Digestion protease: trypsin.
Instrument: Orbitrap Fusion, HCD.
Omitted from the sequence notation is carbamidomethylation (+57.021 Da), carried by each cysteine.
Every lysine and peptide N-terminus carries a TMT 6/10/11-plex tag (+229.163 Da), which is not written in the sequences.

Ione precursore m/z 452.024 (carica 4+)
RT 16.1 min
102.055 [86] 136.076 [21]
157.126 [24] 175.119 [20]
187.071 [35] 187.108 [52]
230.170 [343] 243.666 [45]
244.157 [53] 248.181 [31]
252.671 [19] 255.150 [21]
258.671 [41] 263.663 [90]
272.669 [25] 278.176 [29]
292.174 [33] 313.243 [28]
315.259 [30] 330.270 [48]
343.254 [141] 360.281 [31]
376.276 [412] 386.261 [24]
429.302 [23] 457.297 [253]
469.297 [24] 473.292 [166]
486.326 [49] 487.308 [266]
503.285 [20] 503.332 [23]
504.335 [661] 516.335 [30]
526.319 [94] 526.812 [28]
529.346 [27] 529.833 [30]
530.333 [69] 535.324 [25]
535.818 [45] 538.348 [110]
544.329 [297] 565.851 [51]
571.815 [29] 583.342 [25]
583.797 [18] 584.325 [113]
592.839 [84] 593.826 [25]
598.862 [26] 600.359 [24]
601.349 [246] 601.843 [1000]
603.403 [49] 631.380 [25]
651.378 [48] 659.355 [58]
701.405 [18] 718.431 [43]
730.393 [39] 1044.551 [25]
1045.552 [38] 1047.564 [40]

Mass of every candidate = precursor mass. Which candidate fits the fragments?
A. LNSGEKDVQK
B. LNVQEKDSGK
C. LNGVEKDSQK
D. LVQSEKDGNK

Final answer: A, LNSGEKDVQK. Matched b and y ions stand at 14 for A, 3 for B, 6 for C and 2 for D.

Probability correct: 0.99
Assignments: 376.276 y1 | 504.335 y2 | 252.671 y2++ | 603.403 y3 | 718.431 y4 | 538.348 y5++ | 631.380 y7++ | 343.254 b1 | 457.297 b2 | 544.329 b3 | 601.349 b4 | 730.393 b5 | 601.843 b7++ | 651.378 b8++ | 486.326 y2-H2O | 487.308 y2-NH3 | 244.157 y2-NH3++ | 701.405 y4-NH3 | 529.346 y5-H2O++ | 529.833 y5-NH3++ | 526.319 b3-H2O | 583.342 b4-H2O | 584.325 b4-NH3 | 535.324 b6-H2O++ | 535.818 b6-NH3++ | 592.839 b7-H2O++ | 315.259 a1 | 429.302 a2 | 516.335 a3 | 187.071 int GE | 473.292 int KD | 659.355 int GEKD | 102.055 imm(E) | 230.170 cleaved tag